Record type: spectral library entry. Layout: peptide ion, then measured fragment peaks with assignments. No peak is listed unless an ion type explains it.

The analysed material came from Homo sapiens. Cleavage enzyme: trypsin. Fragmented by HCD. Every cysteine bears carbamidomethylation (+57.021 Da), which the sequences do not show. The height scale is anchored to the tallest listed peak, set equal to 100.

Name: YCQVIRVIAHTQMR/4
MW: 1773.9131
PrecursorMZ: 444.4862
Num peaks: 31
133.044 6 imm C(cam)
136.076 100 imm Y
175.119 6 y1
306.158 4 y2
324.102 5 b2
327.661 7 y5-H2O++
336.665 7 y5++
388.165 2 CQV internal
434.219 9 y3
440.231 4 precursor-NH3++++
441.929 4 y11+++
484.613 9 y12+++
484.950 9 y12+++ isotope
535.265 37 y4
537.956 21 y13+++
547.800 2 y9-NH3++
552.298 8 b9++
556.315 4 y9++
603.850 5 y10-H2O++
604.348 7 y10-NH3++
612.853 14 y10++
653.381 2 y11-H2O++
653.881 5 y11-NH3++
654.317 4 y5-H2O
662.389 25 y11++
672.323 16 y5
717.907 8 y12-NH3++
725.351 4 y6-H2O
726.418 5 y12++
743.356 15 y6
856.454 2 y7
Est. probability: 0.99

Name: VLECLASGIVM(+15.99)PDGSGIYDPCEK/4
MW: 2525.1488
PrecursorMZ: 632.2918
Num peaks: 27
102.055 11 imm E
129.102 17 y1-H2O
130.086 11 y1-NH3
133.043 9 imm C(cam)
136.075 82 imm Y
147.113 17 y1
185.165 21 a2
213.159 13 b2
258.144 14 y2-H2O
267.123 3 y4++
270.107 16 PDG internal
276.155 5 y2
342.201 3 b3
345.158 5 CLA internal
387.132 17 PCE internal
403.163 10 LEC internal
436.185 14 y3
502.229 7 b4
515.223 3 y4-H2O
527.243 3 PDGSGI internal
533.237 100 y4
648.264 14 y5
811.328 19 y6
830.408 4 b8
943.475 3 b9
1042.541 3 b10
1240.498 3 y11
Est. probability: 0.99

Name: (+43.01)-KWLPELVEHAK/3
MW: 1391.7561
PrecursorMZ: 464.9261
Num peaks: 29
102.055 45 imm E
110.072 70 imm H
129.102 78 y1-H2O
130.087 32 y1-NH3
144.113 26 a1
147.113 55 y1
159.091 39 imm W
201.124 23 y2-NH3
218.150 28 y2
292.165 7 y5++
330.194 22 a2
338.145 13 EHA internal
340.188 29 LPE internal
341.159 95 b2-NH3
342.203 12 ELV internal
355.209 55 y3
358.186 44 b2
366.179 21 VEH internal
437.215 16 VEHA internal
454.244 38 b3-NH3
461.753 100 y8++
471.273 67 b3
484.251 63 y4
583.320 87 y5
679.350 7 b5-H2O
696.403 68 y6
807.434 16 y7-H2O
825.446 43 y7
922.503 38 y8
Est. probability: 0.98